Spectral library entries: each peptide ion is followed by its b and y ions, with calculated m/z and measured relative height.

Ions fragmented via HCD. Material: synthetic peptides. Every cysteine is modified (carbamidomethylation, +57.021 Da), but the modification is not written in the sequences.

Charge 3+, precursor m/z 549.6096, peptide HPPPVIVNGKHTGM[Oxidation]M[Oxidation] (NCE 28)
mz = 166.053 ab = 72 ann = y1
mz = 235.119 ab = 42 ann = b2
mz = 313.089 ab = 7 ann = y2
mz = 370.110 ab = 7 ann = y3
mz = 454.192 ab = 14 ann = y8²⁺
mz = 471.158 ab = 5 ann = y4
mz = 503.726 ab = 7 ann = y9²⁺
mz = 528.293 ab = 100 ann = b5
mz = 641.377 ab = 35 ann = b6
mz = 658.328 ab = 12 ann = y12²⁺
mz = 706.855 ab = 65 ann = y13²⁺
mz = 741.388 ab = 12 ann = b14²⁺
mz = 755.381 ab = 93 ann = y14²⁺
mz = 793.333 ab = 12 ann = y7
mz = 907.376 ab = 21 ann = y8
mz = 1006.444 ab = 7 ann = y9

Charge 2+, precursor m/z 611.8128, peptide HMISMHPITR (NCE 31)
mz = 175.119 ab = 6 ann = y1
mz = 269.107 ab = 68 ann = b2
mz = 276.167 ab = 2 ann = y2
mz = 312.185 ab = 2 ann = y5²⁺
mz = 382.191 ab = 13 ann = b3
mz = 421.221 ab = 3 ann = y7²⁺
mz = 469.223 ab = 5 ann = b4
mz = 477.763 ab = 3 ann = y8²⁺
mz = 486.303 ab = 24 ann = y4
mz = 543.283 ab = 11 ann = y9²⁺
mz = 600.263 ab = 5 ann = b5
mz = 623.362 ab = 18 ann = y5
mz = 737.322 ab = 6 ann = b6
mz = 754.403 ab = 10 ann = y6
mz = 841.435 ab = 54 ann = y7
mz = 954.519 ab = 100 ann = y8
mz = 1085.559 ab = 43 ann = y9

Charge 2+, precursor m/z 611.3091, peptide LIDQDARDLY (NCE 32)
mz = 182.081 ab = 8 ann = y1
mz = 227.175 ab = 16 ann = b2
mz = 342.202 ab = 5 ann = b3
mz = 464.230 ab = 2 ann = b8²⁺
mz = 566.293 ab = 4 ann = y4
mz = 637.330 ab = 36 ann = y5
mz = 752.357 ab = 19 ann = y6
mz = 812.426 ab = 1 ann = b7
mz = 880.416 ab = 24 ann = y7
mz = 927.453 ab = 11 ann = b8
mz = 995.443 ab = 100 ann = y8
mz = 1040.537 ab = 3 ann = b9
mz = 1108.527 ab = 12 ann = y9

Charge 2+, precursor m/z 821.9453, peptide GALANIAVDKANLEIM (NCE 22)
mz = 150.058 ab = 7 ann = y1
mz = 242.150 ab = 11 ann = b3
mz = 263.142 ab = 38 ann = y2
mz = 313.187 ab = 9 ann = b4
mz = 392.185 ab = 9 ann = y3
mz = 427.230 ab = 8 ann = b5
mz = 505.269 ab = 3 ann = y4
mz = 540.314 ab = 20 ann = b6
mz = 569.814 ab = 7 ann = b12²⁺
mz = 611.351 ab = 8 ann = b7
mz = 626.356 ab = 15 ann = b13²⁺
mz = 690.878 ab = 100 ann = b14²⁺
mz = 710.420 ab = 12 ann = b8
mz = 747.420 ab = 34 ann = b15²⁺
mz = 818.444 ab = 3 ann = y7
mz = 825.446 ab = 3 ann = b9
mz = 933.471 ab = 11 ann = y8
mz = 953.541 ab = 3 ann = b10
mz = 1024.579 ab = 4 ann = b11
mz = 1032.539 ab = 13 ann = y9
mz = 1103.577 ab = 37 ann = y10
mz = 1138.621 ab = 8 ann = b12
mz = 1216.661 ab = 5 ann = y11
mz = 1251.706 ab = 13 ann = b13
mz = 1330.703 ab = 9 ann = y12
mz = 1380.748 ab = 31 ann = b14

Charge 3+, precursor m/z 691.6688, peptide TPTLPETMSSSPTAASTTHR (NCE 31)
mz = 175.119 ab = 21 ann = y1
mz = 199.108 ab = 36 ann = b2
mz = 300.155 ab = 17 ann = b3
mz = 301.156 ab = 3 ann = y5²⁺
mz = 312.178 ab = 10 ann = y2
mz = 336.675 ab = 4 ann = y6²⁺
mz = 372.193 ab = 7 ann = y7²⁺
mz = 413.239 ab = 27 ann = b4
mz = 471.244 ab = 47 ann = y9²⁺
mz = 514.273 ab = 14 ann = y4
mz = 514.760 ab = 9 ann = y10²⁺
mz = 558.276 ab = 4 ann = y11²⁺
mz = 601.305 ab = 56 ann = y5
mz = 601.792 ab = 4 ann = y12²⁺
mz = 639.335 ab = 10 ann = b6
mz = 672.342 ab = 59 ann = y6
mz = 717.836 ab = 8 ann = y14²⁺
mz = 740.383 ab = 22 ann = b7
mz = 743.379 ab = 56 ann = y7
mz = 782.357 ab = 4 ann = y15²⁺
mz = 844.427 ab = 46 ann = y8
mz = 871.423 ab = 9 ann = b8
mz = 887.425 ab = 5 ann = y17²⁺
mz = 941.480 ab = 100 ann = y9
mz = 958.455 ab = 5 ann = b9
mz = 1028.512 ab = 16 ann = y10
mz = 1115.544 ab = 22 ann = y11
mz = 1132.519 ab = 10 ann = b11
mz = 1202.576 ab = 15 ann = y12
mz = 1333.616 ab = 10 ann = y13
mz = 1434.664 ab = 7 ann = y14

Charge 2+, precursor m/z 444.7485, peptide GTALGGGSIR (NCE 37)
mz = 159.076 ab = 6 ann = b2
mz = 175.119 ab = 14 ann = y1
mz = 230.114 ab = 7 ann = b3
mz = 288.203 ab = 2 ann = y2
mz = 375.235 ab = 1 ann = y3
mz = 432.257 ab = 4 ann = y4
mz = 489.278 ab = 17 ann = y5
mz = 546.299 ab = 100 ann = y6
mz = 659.383 ab = 24 ann = y7
mz = 730.421 ab = 11 ann = y8

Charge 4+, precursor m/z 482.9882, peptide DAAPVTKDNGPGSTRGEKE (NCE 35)
mz = 148.060 ab = 52 ann = y1
mz = 187.071 ab = 100 ann = b2
mz = 258.108 ab = 15 ann = b3
mz = 276.155 ab = 13 ann = y2
mz = 320.830 ab = 3 ann = y9³⁺
mz = 432.215 ab = 5 ann = y8²⁺
mz = 458.892 ab = 6 ann = y13³⁺
mz = 480.741 ab = 18 ann = y9²⁺
mz = 492.574 ab = 27 ann = y14³⁺
mz = 509.252 ab = 18 ann = y10²⁺
mz = 525.597 ab = 21 ann = y15³⁺
mz = 557.948 ab = 78 ann = y16³⁺
mz = 566.273 ab = 13 ann = y11²⁺
mz = 581.627 ab = 7 ann = y17³⁺
mz = 618.321 ab = 3 ann = y5
mz = 623.787 ab = 18 ann = y12²⁺
mz = 687.834 ab = 14 ann = y13²⁺
mz = 719.368 ab = 3 ann = y6
mz = 738.358 ab = 42 ann = y14²⁺
mz = 787.892 ab = 19 ann = y15²⁺
mz = 806.400 ab = 4 ann = y7
mz = 863.422 ab = 7 ann = y8
mz = 960.474 ab = 5 ann = y9
mz = 1017.496 ab = 5 ann = y10
mz = 1246.566 ab = 3 ann = y12

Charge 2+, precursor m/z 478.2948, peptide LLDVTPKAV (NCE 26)
mz = 118.086 ab = 2 ann = y1
mz = 189.123 ab = 2 ann = y2
mz = 227.175 ab = 34 ann = b2
mz = 317.218 ab = 4 ann = y3
mz = 342.202 ab = 22 ann = b3
mz = 414.271 ab = 45 ann = y4
mz = 421.753 ab = 3 ann = y8²⁺
mz = 441.271 ab = 2 ann = b4
mz = 515.319 ab = 25 ann = y5
mz = 542.318 ab = 2 ann = b5
mz = 614.387 ab = 15 ann = y6
mz = 729.414 ab = 100 ann = y7
mz = 838.503 ab = 2 ann = b8
mz = 842.498 ab = 16 ann = y8

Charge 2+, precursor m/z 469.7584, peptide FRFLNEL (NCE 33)
mz = 132.102 ab = 49 ann = y1
mz = 304.177 ab = 24 ann = b2
mz = 339.690 ab = 6 ann = b5²⁺
mz = 404.211 ab = 2 ann = b6²⁺
mz = 451.245 ab = 22 ann = b3
mz = 564.329 ab = 41 ann = b4
mz = 678.372 ab = 100 ann = b5
mz = 807.415 ab = 65 ann = b6

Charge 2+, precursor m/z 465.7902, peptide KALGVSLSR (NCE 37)
mz = 175.119 ab = 24 ann = y1
mz = 200.139 ab = 12 ann = b2
mz = 262.151 ab = 5 ann = y2
mz = 313.223 ab = 9 ann = b3
mz = 370.245 ab = 2 ann = b4
mz = 375.235 ab = 4 ann = y3
mz = 462.267 ab = 27 ann = y4
mz = 469.313 ab = 1 ann = b5
mz = 561.336 ab = 14 ann = y5
mz = 618.357 ab = 89 ann = y6
mz = 731.441 ab = 100 ann = y7
mz = 802.478 ab = 91 ann = y8

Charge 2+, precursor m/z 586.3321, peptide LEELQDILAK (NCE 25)
mz = 147.113 ab = 7 ann = y1
mz = 218.150 ab = 13 ann = y2
mz = 243.134 ab = 84 ann = b2
mz = 331.234 ab = 13 ann = y3
mz = 344.205 ab = 2 ann = y6²⁺
mz = 372.177 ab = 28 ann = b3
mz = 400.747 ab = 2 ann = y7²⁺
mz = 444.318 ab = 6 ann = y4
mz = 465.269 ab = 3 ann = y8²⁺
mz = 485.261 ab = 7 ann = b4
mz = 529.790 ab = 5 ann = y9²⁺
mz = 559.345 ab = 18 ann = y5
mz = 613.319 ab = 2 ann = b5
mz = 687.404 ab = 32 ann = y6
mz = 728.346 ab = 3 ann = b6
mz = 800.488 ab = 34 ann = y7
mz = 841.430 ab = 3 ann = b7
mz = 929.530 ab = 100 ann = y8
mz = 954.514 ab = 2 ann = b8
mz = 1025.551 ab = 1 ann = b9
mz = 1058.573 ab = 19 ann = y9

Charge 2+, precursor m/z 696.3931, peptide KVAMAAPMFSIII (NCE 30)
mz = 132.102 ab = 28 ann = y1
mz = 245.186 ab = 80 ann = y2
mz = 335.191 ab = 15 ann = b7²⁺
mz = 474.246 ab = 15 ann = b9²⁺
mz = 501.285 ab = 24 ann = b5
mz = 517.762 ab = 15 ann = b10²⁺
mz = 572.323 ab = 53 ann = b6
mz = 800.416 ab = 43 ann = b8
mz = 947.484 ab = 21 ann = b9
mz = 1034.516 ab = 99 ann = b10
mz = 1147.600 ab = 100 ann = b11
mz = 1260.684 ab = 10 ann = b12